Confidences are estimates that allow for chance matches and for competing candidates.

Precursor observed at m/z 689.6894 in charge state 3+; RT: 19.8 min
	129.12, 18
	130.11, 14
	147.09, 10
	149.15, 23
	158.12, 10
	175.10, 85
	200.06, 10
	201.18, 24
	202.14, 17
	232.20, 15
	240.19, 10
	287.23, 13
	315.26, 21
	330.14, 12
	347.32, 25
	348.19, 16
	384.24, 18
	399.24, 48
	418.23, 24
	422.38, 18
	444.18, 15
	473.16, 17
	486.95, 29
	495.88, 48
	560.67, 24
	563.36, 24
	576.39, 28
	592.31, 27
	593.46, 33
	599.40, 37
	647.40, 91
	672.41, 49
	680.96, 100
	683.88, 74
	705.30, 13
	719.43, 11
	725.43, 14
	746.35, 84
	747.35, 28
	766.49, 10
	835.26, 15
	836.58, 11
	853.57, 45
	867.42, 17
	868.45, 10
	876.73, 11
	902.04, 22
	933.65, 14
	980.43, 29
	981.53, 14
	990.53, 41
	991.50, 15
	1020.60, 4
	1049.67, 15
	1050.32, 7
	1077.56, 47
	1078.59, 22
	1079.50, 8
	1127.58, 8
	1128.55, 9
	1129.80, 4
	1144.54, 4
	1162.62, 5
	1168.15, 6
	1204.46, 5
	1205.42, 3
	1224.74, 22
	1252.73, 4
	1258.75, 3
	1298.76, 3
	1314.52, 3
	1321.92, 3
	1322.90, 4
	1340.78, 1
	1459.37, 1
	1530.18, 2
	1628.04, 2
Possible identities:
  RLEAEFPPHHSQSTFRK, 99%
Modified residues: none; Calculated mass: 2066.0446 Da; Precursor error: +0.9 ppm; Explained intensity: 39%; Bond coverage: 9 of 16; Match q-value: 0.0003; Protein match: Activated CDC42 kinase 1 (TNK2, Q07912); Location: 84-100; Organism: Homo sapiens; Observed mass: 2066.046 Da; Stretches of unproven order: R1-E3, A4-E5, Q12-R16
Peak annotations:
a1 or y1-H2O	129.12
y1	147.09
b3(2+)	200.06
b3	399.24
b7(2+)	422.38
y8-H2O(2+)	486.95
y8(2+)	495.88
b5	599.40
parent-H2O(3+)	683.88
b6	746.35
b6 M+1	747.35
y6	766.49
y14(2+)	835.26
y7	853.57
y8	990.53
y8 M+1	991.50
b9	1077.56
b9 M+1	1078.59
y9	1127.58
y10	1224.74

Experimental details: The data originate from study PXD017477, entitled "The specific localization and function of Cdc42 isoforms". Sampled organism(s): Homo sapiens. The study asks whether the two splice isoforms of CDC42, the ubiquitous (CDC42u) and the brain isoform (CDC42b), bind different partners. GFP-tagged constitutively active forms of each isoform, and a GFP-only control, were expressed in HEK cells and pulled down with GFP-Trap beads. Co-precipitated proteins were identified by LC-MS/MS with 4 replicates per condition. The sample: strain: HEK; material: cell lysate; extract: GFP-Trap immunoprecipitation, on-bead trypsin/LysC digest; time: 2 days after transfection. The protein sample was treated with trypsin for digestion. Peptides were fragmented with HCD and the spectra were recorded on Orbitrap Fusion. The fragment scans are low resolution (about ±0.5 m/z).